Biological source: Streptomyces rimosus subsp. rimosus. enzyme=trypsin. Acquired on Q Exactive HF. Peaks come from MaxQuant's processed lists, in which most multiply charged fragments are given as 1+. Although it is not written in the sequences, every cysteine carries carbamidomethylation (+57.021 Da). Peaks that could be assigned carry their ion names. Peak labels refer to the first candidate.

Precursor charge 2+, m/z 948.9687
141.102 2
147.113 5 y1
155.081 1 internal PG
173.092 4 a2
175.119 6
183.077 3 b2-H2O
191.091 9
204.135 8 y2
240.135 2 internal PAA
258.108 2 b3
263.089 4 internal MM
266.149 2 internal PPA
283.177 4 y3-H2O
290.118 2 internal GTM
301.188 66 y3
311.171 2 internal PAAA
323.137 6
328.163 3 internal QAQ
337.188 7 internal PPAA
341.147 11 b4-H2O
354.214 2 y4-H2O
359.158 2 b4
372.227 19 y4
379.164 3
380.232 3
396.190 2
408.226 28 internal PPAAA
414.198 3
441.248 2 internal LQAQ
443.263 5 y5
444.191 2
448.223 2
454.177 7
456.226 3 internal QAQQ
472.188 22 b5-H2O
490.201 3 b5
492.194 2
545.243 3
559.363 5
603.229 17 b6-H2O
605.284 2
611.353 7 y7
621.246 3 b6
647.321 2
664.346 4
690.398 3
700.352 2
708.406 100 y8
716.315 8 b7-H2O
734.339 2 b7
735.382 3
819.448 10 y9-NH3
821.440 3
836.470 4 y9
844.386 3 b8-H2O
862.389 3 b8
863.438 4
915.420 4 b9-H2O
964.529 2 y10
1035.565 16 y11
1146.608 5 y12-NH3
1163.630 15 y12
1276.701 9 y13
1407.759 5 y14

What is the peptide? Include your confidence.
EAGTMMLQAQQPPAAAPGK
Probability correct: 0.99
Runners-up: n/a